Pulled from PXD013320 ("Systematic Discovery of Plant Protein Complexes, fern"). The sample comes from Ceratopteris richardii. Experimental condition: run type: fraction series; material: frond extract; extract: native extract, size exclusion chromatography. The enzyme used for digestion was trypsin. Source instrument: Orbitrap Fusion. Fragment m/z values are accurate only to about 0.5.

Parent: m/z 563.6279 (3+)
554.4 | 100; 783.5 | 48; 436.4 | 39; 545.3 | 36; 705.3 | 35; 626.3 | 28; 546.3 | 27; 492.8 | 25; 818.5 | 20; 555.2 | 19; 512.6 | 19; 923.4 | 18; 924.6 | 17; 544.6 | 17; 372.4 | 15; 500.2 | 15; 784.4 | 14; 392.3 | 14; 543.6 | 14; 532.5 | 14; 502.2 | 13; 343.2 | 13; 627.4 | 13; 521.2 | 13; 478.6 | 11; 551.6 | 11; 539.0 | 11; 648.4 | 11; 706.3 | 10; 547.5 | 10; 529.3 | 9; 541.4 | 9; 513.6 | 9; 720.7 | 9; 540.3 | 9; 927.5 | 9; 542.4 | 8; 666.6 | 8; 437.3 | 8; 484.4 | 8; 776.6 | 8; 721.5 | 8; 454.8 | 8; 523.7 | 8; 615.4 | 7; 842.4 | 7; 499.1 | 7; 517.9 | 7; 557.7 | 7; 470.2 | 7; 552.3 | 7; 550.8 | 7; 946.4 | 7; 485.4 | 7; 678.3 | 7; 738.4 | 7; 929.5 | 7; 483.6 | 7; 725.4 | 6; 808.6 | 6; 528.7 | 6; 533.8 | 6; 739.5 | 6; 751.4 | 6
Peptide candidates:
1. HNIHIQQLGPDTSTK	near certain, 99%
Mods: none | Molecular formula: C72H117N23O24 | Theoretical neutral mass: 1687.8642 Da | Error: -1.4 ppm | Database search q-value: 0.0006 | Protein's organism: Ceratopteris richardii | Measured neutral mass: 1687.862 Da
Peak annotations:
m/z 648.4: y6
m/z 705.3: y7
m/z 818.5: y8
m/z 946.4: y9
m/z 776.6: y14(2+)
m/z 502.2: b4
m/z 615.4: b5
m/z 372.4: b6(2+)
m/z 492.8: b8(2+)
m/z 521.2: b9(2+)
m/z 929.5: y9-17
m/z 725.4: b6-18
m/z 436.4: y4 or b7(2+)
m/z 557.7: precursor-18(3+)
m/z 706.3: y7 iso1